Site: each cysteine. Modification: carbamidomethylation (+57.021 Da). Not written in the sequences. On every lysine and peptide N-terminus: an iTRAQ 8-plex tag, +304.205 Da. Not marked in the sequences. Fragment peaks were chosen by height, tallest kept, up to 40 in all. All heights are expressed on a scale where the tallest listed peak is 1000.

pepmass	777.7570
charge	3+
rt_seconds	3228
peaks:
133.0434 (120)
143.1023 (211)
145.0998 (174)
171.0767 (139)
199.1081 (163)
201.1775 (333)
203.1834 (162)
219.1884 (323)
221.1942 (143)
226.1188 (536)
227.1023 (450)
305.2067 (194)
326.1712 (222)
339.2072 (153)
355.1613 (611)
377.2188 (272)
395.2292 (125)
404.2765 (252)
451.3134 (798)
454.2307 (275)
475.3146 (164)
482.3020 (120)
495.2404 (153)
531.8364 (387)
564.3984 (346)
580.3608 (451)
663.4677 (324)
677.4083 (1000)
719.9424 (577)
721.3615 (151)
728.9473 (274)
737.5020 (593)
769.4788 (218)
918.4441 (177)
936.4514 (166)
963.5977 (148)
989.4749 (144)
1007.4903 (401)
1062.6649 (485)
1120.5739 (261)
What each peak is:
mz,ion
451.3134,y1 +K
564.3984,y2 +I
663.4677,y3 +V
404.2765,b1 +V
721.3615,b4 +SN(deam)D
936.4514,b7 +AGS
1007.4903,b8 +A
1120.5739,b9 +L
918.4441,b7-H2O
989.4749,b8-H2O
133.0434,imm. C(cam)
Top hit: VSN(deam)DAGSALCTSSIVIK
ID confidence: 95%
Not ruled out: -
Theoretical neutral mass: 2330.2613 Da; Precursor error: -5.2 ppm; Share of listed intensity explained: 26%; Bonds covered: 8 of 16; Protein's organism: Sus scrofa; Measured neutral mass: 2330.249 Da; Order taken from the database: S2-D4, A5-S7, C10-I14

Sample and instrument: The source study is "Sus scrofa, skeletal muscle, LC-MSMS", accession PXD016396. The sample under study is from Sus scrofa domesticus. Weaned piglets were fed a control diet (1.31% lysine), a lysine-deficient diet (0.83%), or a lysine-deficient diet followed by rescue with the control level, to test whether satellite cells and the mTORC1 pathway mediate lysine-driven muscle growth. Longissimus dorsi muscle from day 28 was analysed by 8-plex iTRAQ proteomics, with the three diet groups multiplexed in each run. The sample: run type: fraction series; strain: Duroc x Landrace x Large White crossbred; material: longissimus dorsi skeletal muscle; multiplexed diets: control (1.31% lysine), lysine deficiency (0.83% lysine), lysine rescue, pooled reference; fraction: 14. Peptides were generated by digestion with trypsin. Recorded with HCD fragmentation (instrument: Orbitrap Fusion).